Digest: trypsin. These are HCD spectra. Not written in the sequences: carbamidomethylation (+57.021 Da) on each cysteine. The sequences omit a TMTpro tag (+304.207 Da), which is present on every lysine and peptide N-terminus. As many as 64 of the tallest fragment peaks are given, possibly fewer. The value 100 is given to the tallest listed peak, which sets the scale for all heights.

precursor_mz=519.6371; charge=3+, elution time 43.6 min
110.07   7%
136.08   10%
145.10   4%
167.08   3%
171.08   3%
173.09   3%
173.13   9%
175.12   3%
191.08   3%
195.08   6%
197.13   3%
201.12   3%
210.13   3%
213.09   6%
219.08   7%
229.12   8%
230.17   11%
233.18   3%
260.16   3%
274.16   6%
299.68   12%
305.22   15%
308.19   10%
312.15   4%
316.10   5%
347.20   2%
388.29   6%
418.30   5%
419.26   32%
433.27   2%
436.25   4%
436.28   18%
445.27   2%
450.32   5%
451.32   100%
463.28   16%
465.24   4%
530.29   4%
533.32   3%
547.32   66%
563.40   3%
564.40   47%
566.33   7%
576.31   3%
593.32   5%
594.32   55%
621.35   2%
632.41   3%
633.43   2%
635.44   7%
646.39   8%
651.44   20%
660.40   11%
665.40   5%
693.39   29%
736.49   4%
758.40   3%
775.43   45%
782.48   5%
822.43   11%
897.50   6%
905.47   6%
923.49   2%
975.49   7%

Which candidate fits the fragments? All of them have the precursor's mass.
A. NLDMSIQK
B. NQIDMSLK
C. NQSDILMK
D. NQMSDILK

Answer: B (NQIDMSLK). Series b and y, matched ions: 2 for A, 9 for B, 3 for C and 4 for D.

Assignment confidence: firm, 99%
Annotation: 173.13 (internal SL-CO), 191.08 (internal MS-CO), 201.12 (internal SL), 219.08 (internal MS), 229.12 (internal ID), 305.22 (intact tag), 419.26 (b1), 451.32 (y1), 530.29 (b2-NH3), 547.32 (b2), 564.40 (y2), 632.41 (a3), 633.43 (y3-H2O), 651.44 (y3), 660.40 (b3), 758.40 (b4-NH3), 775.43 (b4), 782.48 (y4), 897.50 (y5), 975.49 (b6-H2O)